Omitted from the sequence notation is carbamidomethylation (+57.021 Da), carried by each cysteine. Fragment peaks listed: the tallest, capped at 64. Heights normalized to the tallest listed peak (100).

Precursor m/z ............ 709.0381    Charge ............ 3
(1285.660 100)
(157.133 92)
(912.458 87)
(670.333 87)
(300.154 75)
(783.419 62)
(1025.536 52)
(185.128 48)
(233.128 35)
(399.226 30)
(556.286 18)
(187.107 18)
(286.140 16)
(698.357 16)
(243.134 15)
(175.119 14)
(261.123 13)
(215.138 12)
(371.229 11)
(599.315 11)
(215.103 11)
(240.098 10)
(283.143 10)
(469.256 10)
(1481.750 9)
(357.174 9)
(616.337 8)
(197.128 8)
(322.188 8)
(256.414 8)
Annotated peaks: y1 +R at 175.119; y2 +F at 322.188; y3 +F at 469.256; y4 +S at 556.286; y5 +N at 670.333; y6 +I at 783.419; y7 +E at 912.458; y8 +L at 1025.536; y10 +PY at 1285.660; b2 +AI at 185.128; b3 +D at 300.154; b4 +V at 399.226; y11-H2O++ at 698.357; a2 at 157.133; a4 at 371.229; int DV-CO at 187.107; int DV at 215.103; int LE-CO at 215.138; int PY-CO at 233.128; int LE at 243.134; int PY at 261.123; int DVA at 286.140; int EIN at 357.174; int PYLEI at 616.337
Proposed sequence: AIDVALEQPYLEINSFFR (very high)
Chemical formula: C99H149N23O29 | Precursor mass error: +1.6 ppm | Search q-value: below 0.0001 | From protein: Cephalosporin-C deacetylase (cah, P94388) | Protein positions: 213-230 | Neutral mass: 2124.092 Da | Order taken from the database: A1-I2, A5-Q8, P9-Y10

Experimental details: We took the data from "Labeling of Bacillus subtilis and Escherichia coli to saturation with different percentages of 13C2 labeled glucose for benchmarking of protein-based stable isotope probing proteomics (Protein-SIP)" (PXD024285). Species listed for the study: Escherichia coli and Bacillus subtilis subsp. subtilis 6051-HGW. The peptides come from proteins digested with trypsin. Mass spectrometer Q Exactive Plus, fragmentation HCD.